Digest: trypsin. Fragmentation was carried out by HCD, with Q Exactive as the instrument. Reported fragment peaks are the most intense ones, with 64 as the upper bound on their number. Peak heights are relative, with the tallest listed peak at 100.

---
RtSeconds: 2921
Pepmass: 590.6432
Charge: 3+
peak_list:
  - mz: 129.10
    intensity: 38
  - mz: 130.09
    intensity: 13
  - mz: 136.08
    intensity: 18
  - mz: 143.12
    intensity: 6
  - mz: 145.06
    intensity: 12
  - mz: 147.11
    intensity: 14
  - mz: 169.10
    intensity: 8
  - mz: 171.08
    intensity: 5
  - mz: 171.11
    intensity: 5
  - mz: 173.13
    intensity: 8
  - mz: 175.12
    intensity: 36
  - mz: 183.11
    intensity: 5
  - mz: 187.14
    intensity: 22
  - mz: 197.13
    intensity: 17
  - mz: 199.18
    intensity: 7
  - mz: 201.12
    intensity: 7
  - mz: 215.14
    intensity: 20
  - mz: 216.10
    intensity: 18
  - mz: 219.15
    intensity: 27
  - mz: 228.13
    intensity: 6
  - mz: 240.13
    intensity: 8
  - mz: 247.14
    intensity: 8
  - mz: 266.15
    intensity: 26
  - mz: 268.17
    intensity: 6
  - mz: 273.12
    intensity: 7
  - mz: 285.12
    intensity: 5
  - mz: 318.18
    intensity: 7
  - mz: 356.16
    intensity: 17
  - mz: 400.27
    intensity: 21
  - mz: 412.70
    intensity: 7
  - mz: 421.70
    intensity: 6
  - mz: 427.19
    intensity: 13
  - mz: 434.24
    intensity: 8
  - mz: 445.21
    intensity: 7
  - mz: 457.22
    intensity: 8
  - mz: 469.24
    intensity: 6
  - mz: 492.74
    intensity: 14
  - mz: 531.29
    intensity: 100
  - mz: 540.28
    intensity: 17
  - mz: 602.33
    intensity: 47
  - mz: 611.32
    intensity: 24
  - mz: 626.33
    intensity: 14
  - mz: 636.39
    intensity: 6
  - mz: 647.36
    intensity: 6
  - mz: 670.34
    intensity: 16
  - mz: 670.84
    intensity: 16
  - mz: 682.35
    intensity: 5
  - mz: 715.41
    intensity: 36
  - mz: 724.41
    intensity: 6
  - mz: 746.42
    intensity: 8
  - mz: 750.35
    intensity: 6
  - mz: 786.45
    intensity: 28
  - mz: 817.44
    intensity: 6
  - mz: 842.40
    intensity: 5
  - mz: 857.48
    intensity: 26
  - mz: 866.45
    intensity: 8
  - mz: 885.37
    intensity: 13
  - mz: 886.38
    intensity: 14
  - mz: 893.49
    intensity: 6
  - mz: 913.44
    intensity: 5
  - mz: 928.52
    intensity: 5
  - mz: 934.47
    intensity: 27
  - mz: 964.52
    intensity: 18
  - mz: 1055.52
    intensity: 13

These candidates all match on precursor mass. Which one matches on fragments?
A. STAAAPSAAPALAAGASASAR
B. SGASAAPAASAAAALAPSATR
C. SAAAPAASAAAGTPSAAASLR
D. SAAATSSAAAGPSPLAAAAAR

Pick B, SGASAAPAASAAAALAPSATR. The counts of b and y ions that match are 1 for A, 15 for B, 3 for C and 1 for D.

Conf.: confident
Fragment annotation:
y5	531.29
y6	602.33
y1	175.12
y7	715.41
y8	786.45
y9	857.48
y5++	266.15
b3	216.10
b5-H2O	356.16
b14	1055.52
b6-H2O	427.19
b2	145.06
int. AAP	240.13
y4	434.24
int. AP	169.10
b6	445.21
int. PAASAA	469.24
b4-H2O	285.12
b12	913.44
y10	928.52
b11	842.40